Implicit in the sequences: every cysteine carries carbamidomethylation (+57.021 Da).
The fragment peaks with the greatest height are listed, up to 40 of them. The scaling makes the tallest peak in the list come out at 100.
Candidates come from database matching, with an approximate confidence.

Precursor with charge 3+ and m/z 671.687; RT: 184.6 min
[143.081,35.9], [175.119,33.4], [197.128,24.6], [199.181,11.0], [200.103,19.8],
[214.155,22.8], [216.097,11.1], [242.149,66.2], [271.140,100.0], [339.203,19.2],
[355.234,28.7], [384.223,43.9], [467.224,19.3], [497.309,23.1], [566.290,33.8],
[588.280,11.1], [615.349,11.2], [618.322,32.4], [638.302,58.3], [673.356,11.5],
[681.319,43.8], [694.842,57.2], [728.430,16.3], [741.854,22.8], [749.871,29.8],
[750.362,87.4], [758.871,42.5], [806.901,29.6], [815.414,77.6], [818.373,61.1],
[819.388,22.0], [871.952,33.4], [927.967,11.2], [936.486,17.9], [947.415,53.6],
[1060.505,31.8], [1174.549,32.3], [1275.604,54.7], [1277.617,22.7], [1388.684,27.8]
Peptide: AAQLLQLTNLEHDVYER
Certainty: almost certain
Molecular formula: C88H141N25O29
Bond coverage: 14 of 16
Source protein: Histone deacetylase complex subunit SAP130 (SAP130, Q9H0E3)
Organism: Homo sapiens
Neutral mass: 2012.039 Da
Identified fragments: 143.081 [b2] | 175.119 [y1] | 200.103 [internal-AQ] | 214.155 [internal-QL-CO] | 216.097 [internal-TN] | 242.149 [internal-QL] | 271.140 [b3] | 355.234 [internal-QLL] | 384.223 [b4] | 467.224 [y3] | 497.309 [b5] | 566.290 [y4] | 638.302 [y10²⁺] | 681.319 [y5] | 694.842 [y11²⁺] | 749.871 [y12-H2O²⁺] | 750.362 [y12-NH3²⁺] | 758.871 [y12²⁺] | 806.901 [y13-NH3²⁺] | 815.414 [y13²⁺] | 818.373 [y6] | 871.952 [y14²⁺] | 947.415 [y7] | 1060.505 [y8] | 1174.549 [y9] | 1275.604 [y10] | 1388.684 [y11]

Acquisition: Sample origin: Homo sapiens. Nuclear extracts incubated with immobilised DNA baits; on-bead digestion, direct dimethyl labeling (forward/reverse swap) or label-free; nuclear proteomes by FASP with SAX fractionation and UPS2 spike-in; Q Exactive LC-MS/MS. Sample conditions: material: peripheral blood mononuclear cell nuclear extract; treatment: none (nuclear proteome); extract: nuclear extract, FASP digest; method: label-free, SAX fractionation; fraction: SAX pH 5. Which fragmentation method? HCD.